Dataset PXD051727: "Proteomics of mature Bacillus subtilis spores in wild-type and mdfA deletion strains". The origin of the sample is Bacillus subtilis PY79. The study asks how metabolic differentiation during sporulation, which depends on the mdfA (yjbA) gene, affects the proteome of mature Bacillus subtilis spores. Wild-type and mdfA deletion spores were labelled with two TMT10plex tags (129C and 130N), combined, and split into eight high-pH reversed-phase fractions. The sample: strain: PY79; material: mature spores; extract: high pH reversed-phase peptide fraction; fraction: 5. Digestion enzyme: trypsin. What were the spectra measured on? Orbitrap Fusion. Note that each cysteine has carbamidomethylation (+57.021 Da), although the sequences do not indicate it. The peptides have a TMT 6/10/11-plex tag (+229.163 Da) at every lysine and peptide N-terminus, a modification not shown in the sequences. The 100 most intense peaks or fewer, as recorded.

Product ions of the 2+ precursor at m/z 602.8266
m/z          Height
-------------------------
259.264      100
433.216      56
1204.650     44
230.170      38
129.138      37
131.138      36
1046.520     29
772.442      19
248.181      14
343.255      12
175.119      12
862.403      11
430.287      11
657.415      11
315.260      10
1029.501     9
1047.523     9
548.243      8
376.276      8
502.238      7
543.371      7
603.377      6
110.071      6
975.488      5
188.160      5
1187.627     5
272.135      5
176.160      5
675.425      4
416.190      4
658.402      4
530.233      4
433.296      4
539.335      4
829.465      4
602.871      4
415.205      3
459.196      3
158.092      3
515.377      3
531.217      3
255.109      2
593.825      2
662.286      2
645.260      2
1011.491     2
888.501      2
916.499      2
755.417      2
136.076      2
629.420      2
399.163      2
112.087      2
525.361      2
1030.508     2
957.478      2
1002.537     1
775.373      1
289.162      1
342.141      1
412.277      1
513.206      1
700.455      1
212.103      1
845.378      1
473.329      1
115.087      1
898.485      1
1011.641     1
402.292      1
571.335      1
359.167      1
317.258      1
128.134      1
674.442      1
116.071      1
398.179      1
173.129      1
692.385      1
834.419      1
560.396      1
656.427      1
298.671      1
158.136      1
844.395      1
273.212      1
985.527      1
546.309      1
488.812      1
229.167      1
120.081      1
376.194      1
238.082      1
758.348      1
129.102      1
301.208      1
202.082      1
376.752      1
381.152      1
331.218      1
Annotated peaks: 175.119: y(1), 289.162: y(2), 376.194: y(3), 433.216: y(4), 548.243: y(5), 662.286: y(6), 775.373: y(7), 862.403: y(8), 343.255: b(1), 430.287: b(2), 543.371: b(3), 657.415: b(4), 772.442: b(5), 829.465: b(6), 916.499: b(7), 158.092: y(1)-NH3, 272.135: y(2)-NH3, 359.167: y(3)-NH3, 415.205: y(4)-H2O, 416.190: y(4)-NH3, 530.233: y(5)-H2O, 531.217: y(5)-NH3, 645.260: y(6)-NH3, 758.348: y(7)-NH3, 844.395: y(8)-H2O, 845.378: y(8)-NH3, 412.277: b(2)-H2O, 525.361: b(3)-H2O, 755.417: b(5)-NH3, 898.485: b(7)-H2O, 315.260: a(1), 402.292: a(2), 515.377: a(3), 629.420: a(4), 888.501: a(7), 593.825: precursor-H2O^2, 1204.650: precursor, 112.087: imm R-NH3, 230.170: tag ion, 128.134: tag reporter, 129.138: tag reporter, 131.138: tag reporter
Ranked matches:
1) ISLNDGSNR | 99%
Modified residues: only the fixed ones | Formula: C46[13C]4H86N15[15N]O18 | Calculated mass: 1203.6411 Da | Error: -2.0 ppm | Matched intensity: 57% | Bonds covered: 8 of 8 | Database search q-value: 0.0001 | Protein: Sporulation protein YpeB (ypeB, P38490) | Protein positions: 292-300 | Species: Bacillus subtilis | Neutral mass: 1203.639 Da | Order taken from the database: none